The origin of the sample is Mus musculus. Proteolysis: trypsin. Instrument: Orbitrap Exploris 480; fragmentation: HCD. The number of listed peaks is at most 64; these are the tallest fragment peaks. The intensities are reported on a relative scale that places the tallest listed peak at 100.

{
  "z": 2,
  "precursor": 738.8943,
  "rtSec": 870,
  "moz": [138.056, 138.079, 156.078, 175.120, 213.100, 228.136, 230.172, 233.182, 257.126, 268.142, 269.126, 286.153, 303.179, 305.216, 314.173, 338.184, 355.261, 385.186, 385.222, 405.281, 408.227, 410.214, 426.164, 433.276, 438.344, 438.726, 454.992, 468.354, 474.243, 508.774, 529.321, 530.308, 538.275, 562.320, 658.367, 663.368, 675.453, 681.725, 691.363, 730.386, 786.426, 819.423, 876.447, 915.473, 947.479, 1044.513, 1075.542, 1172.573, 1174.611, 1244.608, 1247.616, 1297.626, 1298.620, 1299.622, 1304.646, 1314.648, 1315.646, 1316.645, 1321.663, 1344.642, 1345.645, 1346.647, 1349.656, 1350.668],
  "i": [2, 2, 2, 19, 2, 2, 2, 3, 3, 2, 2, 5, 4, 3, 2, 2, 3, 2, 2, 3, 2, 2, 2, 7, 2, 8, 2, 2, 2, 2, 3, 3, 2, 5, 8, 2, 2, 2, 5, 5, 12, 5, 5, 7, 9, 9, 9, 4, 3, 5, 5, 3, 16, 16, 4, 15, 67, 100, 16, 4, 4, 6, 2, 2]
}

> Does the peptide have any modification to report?
Yes - a TMTpro tag on the N-terminus.

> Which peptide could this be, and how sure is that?
(+304.21)-QEEQGAQVQR
Assignment confidence: high, 99%

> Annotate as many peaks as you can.
175.120 y1
303.179 y2
530.308 y4
658.367 y6
786.426 y7
915.473 y8
1044.513 y9
433.276 b1
562.320 b2
691.363 b3
819.423 b4
876.447 b5
947.479 b6
1075.542 b7
1174.611 b8
286.153 y2-NH3
385.222 y3-NH3
405.281 a1
663.368 a3
730.386 precursor-NH3^2+
257.126 QGA internal
385.186 QGAQ internal
305.216 intact tag

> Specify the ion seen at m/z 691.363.
Ion b3 is the peak at m/z 691.363: the first 3 residues (QEE), charge 1+.

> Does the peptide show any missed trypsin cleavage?
None present.

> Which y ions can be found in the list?
y1, y2, y4, y6, y7, y8 and y9.